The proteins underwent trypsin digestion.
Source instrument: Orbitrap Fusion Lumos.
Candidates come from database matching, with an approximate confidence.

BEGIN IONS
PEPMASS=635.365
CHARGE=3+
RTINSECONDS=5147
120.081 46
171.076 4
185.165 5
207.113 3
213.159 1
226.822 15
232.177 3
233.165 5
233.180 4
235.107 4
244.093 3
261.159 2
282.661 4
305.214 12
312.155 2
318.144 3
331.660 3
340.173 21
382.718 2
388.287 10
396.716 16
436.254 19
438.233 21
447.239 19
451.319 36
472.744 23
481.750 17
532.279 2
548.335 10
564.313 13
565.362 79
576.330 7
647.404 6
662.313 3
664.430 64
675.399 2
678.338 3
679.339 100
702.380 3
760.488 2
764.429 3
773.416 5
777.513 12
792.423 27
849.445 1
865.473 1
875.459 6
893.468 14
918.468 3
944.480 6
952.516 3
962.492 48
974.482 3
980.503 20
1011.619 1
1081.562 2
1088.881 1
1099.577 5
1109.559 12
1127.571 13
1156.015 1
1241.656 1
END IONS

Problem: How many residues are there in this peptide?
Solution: Its length is 11 residues.

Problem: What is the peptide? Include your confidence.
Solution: (tmtpro)-MQDLTSFIVNK(tmtpro)
ID confidence: 99%

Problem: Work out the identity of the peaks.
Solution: 451.32 (y1), 565.36 (y2), 664.43 (y3), 777.51 (y4), 1011.62 (y6), 436.25 (b1), 564.31 (b2), 679.34 (b3), 792.42 (b4), 893.47 (b5), 980.50 (b6), 1127.57 (b7), 548.34 (y2-NH3), 647.40 (y3-NH3), 760.49 (y4-NH3), 662.31 (b3-NH3), 875.46 (b5-H2O), 962.49 (b6-H2O), 1109.56 (b7-H2O), 764.43 (a4), 865.47 (a5), 1099.58 (a7), 185.17 (internal IV-CO), 207.11 (internal SF-CO), 213.16 (internal IV), 233.17 (internal FI-CO), 235.11 (internal SF), 244.09 (internal QD), 261.16 (internal FI), 120.08 (Imm-F), 305.21 (tag ion)